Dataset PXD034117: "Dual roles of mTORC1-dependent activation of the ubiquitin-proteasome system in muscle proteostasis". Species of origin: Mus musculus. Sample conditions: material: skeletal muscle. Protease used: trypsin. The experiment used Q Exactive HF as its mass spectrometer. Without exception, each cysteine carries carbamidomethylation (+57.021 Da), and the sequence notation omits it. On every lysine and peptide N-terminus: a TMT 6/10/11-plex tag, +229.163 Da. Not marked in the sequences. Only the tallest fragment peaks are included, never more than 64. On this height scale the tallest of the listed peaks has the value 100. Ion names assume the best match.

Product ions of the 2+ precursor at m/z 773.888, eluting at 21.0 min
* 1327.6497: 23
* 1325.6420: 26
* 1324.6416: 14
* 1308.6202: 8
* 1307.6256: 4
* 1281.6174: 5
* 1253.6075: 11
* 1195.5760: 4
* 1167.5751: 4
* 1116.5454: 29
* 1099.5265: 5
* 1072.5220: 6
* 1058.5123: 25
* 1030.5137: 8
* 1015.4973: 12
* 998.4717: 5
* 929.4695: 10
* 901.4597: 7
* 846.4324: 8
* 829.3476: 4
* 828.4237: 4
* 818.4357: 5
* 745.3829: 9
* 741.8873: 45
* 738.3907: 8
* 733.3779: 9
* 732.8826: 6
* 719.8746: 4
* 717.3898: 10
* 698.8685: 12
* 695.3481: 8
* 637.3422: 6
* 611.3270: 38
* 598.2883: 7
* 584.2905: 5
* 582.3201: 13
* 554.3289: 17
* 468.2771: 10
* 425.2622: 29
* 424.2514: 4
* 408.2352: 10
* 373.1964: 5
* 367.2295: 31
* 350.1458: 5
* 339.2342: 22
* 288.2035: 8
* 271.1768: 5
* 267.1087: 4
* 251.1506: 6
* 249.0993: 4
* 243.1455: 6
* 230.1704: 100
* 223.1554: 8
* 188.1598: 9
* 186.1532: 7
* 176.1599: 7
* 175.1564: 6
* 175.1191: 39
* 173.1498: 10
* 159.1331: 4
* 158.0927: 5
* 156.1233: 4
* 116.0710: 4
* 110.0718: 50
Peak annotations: imm(H) at 110.0718 | y1-NH3 at 158.0927 | y1 at 175.1191 | cleaved tag at 230.1704 | y2-NH3 at 271.1768 | y2 at 288.2035 | a1 at 339.2342 | b1 at 367.2295 | y3-NH3 at 408.2352 | y3 at 425.2622 | b2 at 468.2771 | a3 at 554.3289 | b3 at 582.3201 | y5-CH4SO at 637.3422 | a4 at 717.3898 | y6-CH4SO at 738.3907 | precursor-CH4SO++ at 741.8873 | b4 at 745.3829 | a5 at 818.4357 | b5-H2O at 828.4237 | b5 at 846.4324 | y7-CH4SO at 901.4597 | b6-CH4SO at 929.4695 | y8-CH4SO at 1015.4973 | b7-CH4SO at 1058.5123 | y9-CH4SO at 1116.5454 | b8-CH4SO at 1195.5760
What it could be:
1. HTNYTM[+15.9949]EHIR [low]
2. HTNYTM[+15.9949]EHLR [low]
Neutral mass: 1545.761 Da